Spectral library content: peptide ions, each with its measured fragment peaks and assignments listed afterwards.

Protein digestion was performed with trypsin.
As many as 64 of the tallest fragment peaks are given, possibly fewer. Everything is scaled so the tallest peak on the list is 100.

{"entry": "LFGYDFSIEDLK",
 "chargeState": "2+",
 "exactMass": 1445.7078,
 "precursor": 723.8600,
 "masses": [120.081, 129.099, 136.076, 147.112, 156.079, 159.087, 169.134, 171.108, 173.121, 175.119, 183.115, 193.101, 197.128, 199.122, 201.114, 203.107, 205.097, 219.135, 233.165, 261.163, 263.132, 318.178, 330.155, 350.156, 373.220, 375.223, 411.222, 445.199, 486.260, 487.240, 504.267, 515.268, 543.259, 561.269, 567.284, 578.268, 589.264, 607.275, 613.290, 617.277, 631.303, 635.268, 641.283, 652.264, 659.298, 704.378, 772.393, 783.396, 785.397, 851.449, 909.459, 923.494, 966.478, 1022.525, 1129.536, 1150.586, 1167.563, 1186.566, 1222.601, 1256.631, 1333.641, 1351.640, 1464.720, 1595.767],
 "heights": [100, 25, 27, 15, 7, 7, 6, 14, 7, 11, 8, 8, 14, 11, 12, 7, 6, 17, 71, 26, 17, 14, 5, 7, 7, 10, 18, 7, 7, 6, 12, 6, 15, 22, 9, 13, 31, 25, 14, 17, 12, 66, 6, 12, 10, 20, 12, 8, 6, 29, 14, 10, 34, 6, 13, 10, 7, 76, 9, 15, 13, 18, 13, 12],
 "label": ["Imm-F", "", "Imm-Y", "y1", "", "", "", "", "", "", "", "", "", "", "", "", "int(FG)", "", "a2", "b2", "", "b3", "", "", "", "y3", "", "", "y4-H2O", "y4-NH3", "y4", "", "", "", "", "b5-H2O", "", "", "", "", "", "", "", "", "", "y6", "", "", "", "y7", "", "", "y8", "", "y9", "", "", "y10", "", "", "y11", "", "", ""]}
How sure: 99%

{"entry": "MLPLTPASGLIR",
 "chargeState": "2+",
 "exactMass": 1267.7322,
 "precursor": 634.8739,
 "masses": [104.053, 110.071, 120.080, 129.101, 136.075, 143.078, 147.109, 159.086, 172.117, 175.116, 179.107, 183.148, 185.123, 199.123, 201.114, 211.144, 215.138, 217.137, 229.119, 245.132, 268.166, 279.124, 286.139, 294.182, 312.192, 342.183, 375.216, 443.229, 451.250, 469.259, 479.243, 487.263, 497.253, 507.237, 515.264, 525.248, 527.228, 533.273, 543.259, 553.241, 561.269, 571.252, 589.264, 616.376, 696.405, 713.425, 713.430, 746.418, 770.455, 796.467, 814.478, 909.547, 927.563, 1006.607, 1024.595, 1024.615],
 "heights": [3, 2, 5, 8, 3, 4, 3, 2, 6, 5, 2, 27, 2, 2, 5, 28, 4, 22, 2, 6, 4, 1, 2, 4, 23, 2, 2, 2, 8, 16, 16, 9, 49, 12, 41, 42, 64, 12, 63, 10, 26, 21, 21, 6, 2, 9, 100, 4, 5, 9, 56, 2, 16, 14, 13, 44],
 "label": ["Imm-M", "", "", "", "", "", "", "", "", "y1", "", "", "", "", "", "", "", "a2", "", "b2", "", "", "", "int(PLT-H2O)", "int(PLT)", "b3", "", "", "", "", "", "", "", "", "", "", "", "", "", "", "", "", "", "y6", "y7-NH3", "", "y7", "", "", "y8-H2O", "y8", "y9-H2O", "y9", "y10-H2O", "", "y10"]}
How sure: 99%

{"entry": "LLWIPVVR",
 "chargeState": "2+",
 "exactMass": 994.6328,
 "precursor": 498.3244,
 "masses": [120.080, 129.101, 132.081, 147.113, 159.092, 170.075, 175.119, 187.094, 197.129, 199.180, 211.144, 225.172, 227.175, 255.150, 257.161, 269.185, 272.176, 281.197, 296.197, 300.171, 360.189, 368.232, 388.184, 406.195, 413.255, 416.177, 424.205, 434.188, 453.281, 470.309, 480.304, 566.368, 583.393, 752.447, 769.472, 882.556],
 "heights": [1, 5, 1, 2, 48, 2, 9, 3, 4, 39, 2, 1, 14, 5, 3, 1, 22, 3, 4, 9, 1, 3, 3, 3, 8, 2, 4, 2, 12, 94, 3, 2, 32, 4, 100, 10],
 "label": ["", "", "", "", "Imm-W", "", "y1", "", "int(PV)", "a2", "int(IP)", "", "b2", "", "y2-NH3", "", "int(LW-CO)", "", "int(PVV)", "int(LW)", "", "", "", "", "b3", "", "", "", "y4-NH3", "y4", "", "y5-NH3", "y5", "y6-NH3", "y6", "y7"]}
How sure: 99%

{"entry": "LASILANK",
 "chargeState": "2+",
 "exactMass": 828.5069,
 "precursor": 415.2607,
 "masses": [102.055, 105.066, 110.071, 120.081, 129.101, 132.081, 136.076, 143.114, 147.113, 157.133, 159.090, 170.061, 173.128, 175.118, 185.128, 187.132, 199.115, 201.123, 209.092, 216.135, 227.103, 229.130, 229.166, 243.119, 244.131, 251.150, 254.150, 258.146, 259.133, 261.156, 267.170, 270.146, 272.156, 288.135, 304.132, 314.207, 332.196, 339.239, 367.234, 385.246, 428.254, 432.257, 445.275, 489.215, 545.342, 558.361, 581.303, 614.358, 628.370, 632.372, 645.401, 660.357, 698.422, 713.487, 716.430, 750.359, 814.360],
 "heights": [2, 2, 12, 7, 39, 8, 3, 12, 13, 70, 29, 21, 98, 10, 39, 5, 6, 29, 2, 4, 7, 4, 3, 16, 7, 1, 14, 2, 11, 32, 3, 6, 13, 9, 4, 16, 35, 2, 4, 8, 3, 20, 41, 5, 10, 9, 9, 4, 4, 100, 55, 8, 10, 3, 42, 10, 5],
 "label": ["", "", "", "", "y1-H2O", "", "", "", "y1", "a2", "", "", "int(SI-CO)", "", "b2", "", "", "int(SI)", "", "", "", "", "", "", "y2-NH3", "", "b3-H2O", "", "", "y2", "", "", "b3", "", "", "int(SIL)", "y3", "", "b4-H2O", "b4", "y4-NH3", "", "y4", "", "", "y5", "", "", "y6-NH3", "", "y6", "", "y7-H2O", "", "y7", "", ""]}
How sure: 99%

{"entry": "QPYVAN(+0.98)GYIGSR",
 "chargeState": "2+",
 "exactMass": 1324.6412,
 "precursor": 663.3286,
 "masses": [110.071, 120.081, 127.080, 129.100, 136.075, 147.112, 156.110, 159.090, 171.105, 175.121, 181.094, 183.121, 199.105, 201.117, 203.102, 208.107, 212.103, 223.154, 226.126, 235.140, 242.165, 251.144, 261.147, 283.143, 285.205, 305.162, 314.173, 319.174, 382.188, 400.198, 443.227, 471.223, 533.277, 568.289, 572.305, 599.327, 645.316, 652.341, 656.298, 705.334, 705.349, 756.298, 767.369, 805.372, 831.437, 834.391, 838.406, 863.495, 911.463, 917.424, 919.423, 928.485, 937.474, 968.456, 995.441, 1016.462, 1032.451, 1050.466, 1050.478, 1075.518, 1100.537, 1179.508, 1227.640, 1307.640],
 "heights": [73, 32, 5, 76, 84, 22, 9, 6, 12, 27, 5, 6, 6, 6, 8, 30, 11, 6, 8, 35, 8, 11, 12, 22, 7, 7, 5, 6, 6, 19, 14, 8, 12, 11, 6, 90, 30, 43, 9, 15, 10, 6, 51, 10, 8, 20, 86, 5, 23, 5, 11, 86, 17, 5, 10, 33, 11, 31, 5, 6, 36, 13, 6, 100],
 "label": ["", "", "", "", "Imm-Y", "", "", "", "", "y1", "", "", "", "", "", "b2-H2O", "", "", "", "", "", "", "", "", "", "", "", "y3", "", "", "", "b4-NH3", "", "", "", "", "", "y6", "b6-H2O", "", "", "", "y7", "", "", "", "y8", "", "", "", "", "", "y9", "", "", "", "", "", "", "", "y10", "", "", ""]}
How sure: 99%

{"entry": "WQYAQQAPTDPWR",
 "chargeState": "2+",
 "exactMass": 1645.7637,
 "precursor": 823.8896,
 "masses": [132.080, 136.075, 159.092, 170.060, 175.116, 181.061, 187.087, 200.103, 201.135, 204.113, 207.112, 215.118, 225.102, 235.108, 240.098, 257.124, 259.113, 264.134, 270.123, 284.139, 287.151, 292.129, 298.119, 315.145, 328.163, 363.166, 380.190, 416.174, 458.252, 461.174, 478.210, 491.223, 532.217, 562.266, 677.302, 754.358, 771.379, 788.331, 805.358, 842.417, 970.474, 1080.514, 1081.510, 1098.531, 1169.570, 1332.632],
 "heights": [3, 3, 49, 17, 8, 2, 5, 3, 4, 20, 2, 4, 2, 2, 2, 3, 3, 2, 2, 1, 5, 3, 28, 45, 3, 7, 2, 3, 100, 3, 14, 4, 4, 3, 4, 4, 71, 3, 3, 49, 32, 4, 10, 33, 46, 77],
 "label": ["", "Imm-Y", "Imm-W", "", "y1", "", "", "int(AQ)", "", "", "int(YA-CO)", "", "", "int(YA)", "", "int(QQ)", "", "int(QY-CO)", "", "int(PW)", "a2", "int(QY)", "b2-NH3", "b2", "int(AQQ)", "int(QYA)", "", "", "y3", "", "b3", "int(QYAQ)", "b4-NH3", "", "b5", "y6-NH3", "y6", "b6-NH3", "b6", "y7", "y8", "y9-H2O", "y9-NH3", "y9", "y10", "y11"]}
How sure: 99%